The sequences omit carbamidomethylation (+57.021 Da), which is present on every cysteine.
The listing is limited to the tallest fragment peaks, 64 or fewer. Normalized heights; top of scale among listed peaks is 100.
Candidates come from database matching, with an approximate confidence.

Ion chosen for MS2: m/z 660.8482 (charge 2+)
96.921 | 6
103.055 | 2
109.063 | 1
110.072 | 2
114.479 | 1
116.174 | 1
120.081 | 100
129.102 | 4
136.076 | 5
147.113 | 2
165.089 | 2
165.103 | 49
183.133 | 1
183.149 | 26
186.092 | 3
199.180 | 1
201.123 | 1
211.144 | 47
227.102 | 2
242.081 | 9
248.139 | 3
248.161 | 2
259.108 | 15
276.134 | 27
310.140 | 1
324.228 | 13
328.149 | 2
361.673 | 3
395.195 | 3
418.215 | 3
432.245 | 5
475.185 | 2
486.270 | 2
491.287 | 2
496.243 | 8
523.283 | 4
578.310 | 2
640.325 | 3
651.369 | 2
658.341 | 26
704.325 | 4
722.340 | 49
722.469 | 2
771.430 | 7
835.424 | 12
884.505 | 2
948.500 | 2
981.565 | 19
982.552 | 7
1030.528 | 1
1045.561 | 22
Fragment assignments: 120.08 -> Imm-F | 722.34 -> y(6) | 211.14 -> int(PL) | 276.13 -> b(2) | 183.15 -> int(PL-CO) | 658.34 -> y(6)-CH4SO | 1045.56 -> y(9) | 981.57 -> y(9)-CH4SO | 259.11 -> b(2)-NH3 | 324.23 -> int(PLL) | 835.42 -> y(7) | 496.24 -> y(4) | 432.25 -> y(4)-CH4SO | 704.33 -> y(6)-H2O | 523.28 -> y(9) 2+ | 129.10 -> y(1)-H2O | 395.20 -> y(3) | 418.22 -> y(7) 2+ | 361.67 -> y(6) 2+ | 248.14 -> a(2) | 948.50 -> y(8) | 884.51 -> y(8)-CH4SO | 227.10 -> int(PE) | 651.37 -> int(PLLPET) | 147.11 -> y(1) | 475.19 -> int(PETM[+15.9949]) | 491.29 -> y(9)-CH4SO 2+ | 486.27 -> b(4) | 248.16 -> y(2) | 328.15 -> int(PET) | 578.31 -> y(10)-H2O 2+ | 310.14 -> int(PET-H2O)
Candidate: FQPLLPETM[+15.9949]TK
Assignment confidence: 0.99
Modified residues: oxidation on M9
Molecular formula: C60H97N13O18S
Monoisotopic mass: 1319.6795 Da
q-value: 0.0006
Order not fixed by the main ion series: F1-Q2, P6-E7

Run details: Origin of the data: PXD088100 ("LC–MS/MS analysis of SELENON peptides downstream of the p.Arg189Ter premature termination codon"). The sample derives from Homo sapiens. Whole-cell lysates or FLAG immunoprecipitates were gel-separated, reduced, alkylated and digested in-gel with trypsin. Analysis used EASY-nLC 1000 nano-LC-MS/MS on a Q Exactive Plus. Sample conditions: strain: HEK293; material: cultured cells; genotype: expressing wild-type SELENON (FLAG-tagged); treatment: sodium selenite; dose: 1 µM; extract: FLAG immunoprecipitation, gel-separated. The protease used was trypsin. The method of fragmentation was HCD.